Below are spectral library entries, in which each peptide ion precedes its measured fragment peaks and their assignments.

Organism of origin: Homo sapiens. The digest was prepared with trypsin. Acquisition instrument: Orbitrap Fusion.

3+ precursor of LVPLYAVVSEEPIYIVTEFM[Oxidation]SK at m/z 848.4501
136.0757/100 (imm Y)
148.9940/14
149.0067/35
149.0297/28
173.4293/14
173.4486/19
173.4988/64
173.5224/16
173.5451/12
173.5847/12
175.1195/16
183.1495/44
185.1648/54 (a2)
199.1801/14
211.1442/41
213.1593/17 (b2)
217.0834/14
227.1040/12
227.1776/15
249.1614/30
277.1557/12
298.2137/16
334.1788/11 (YAV internal)
346.1268/14 (SEE internal)
374.2094/39 (PLY internal)
381.1834/15 (y3)
411.2973/11
445.2470/33 (PLYA internal)
464.2506/17 (y4-CH4SO)
487.2930/11 (PIYI internal)
494.7562/12
528.2545/45 (y4)
544.3163/63 (PLYAV internal)
552.2817/12
586.3630/18 (b5)
627.3613/11
635.5499/13
643.3863/53 (PLYAVV internal)
657.2969/24 (y5)
657.4086/18 (b6)
672.3613/16 (y11(2+))
694.3445/38 (y6-CH4SO)
750.3806/13
754.3998/12
756.3642/19
756.4874/16
758.3447/97 (y6)
793.4094/40 (y7-CH4SO)
808.4214/13
827.4133/28
828.4278/13
831.3908/17
832.4196/13
857.4130/96 (y7)
940.4988/15
970.4974/62 (y8)
975.9489/15
988.5068/45
1010.9547/21
1069.5602/27 (y9-CH4SO)
1097.5626/14
1133.5632/48 (y9)
1198.6460/20
1343.6943/20 (y11)
Match probability: 99%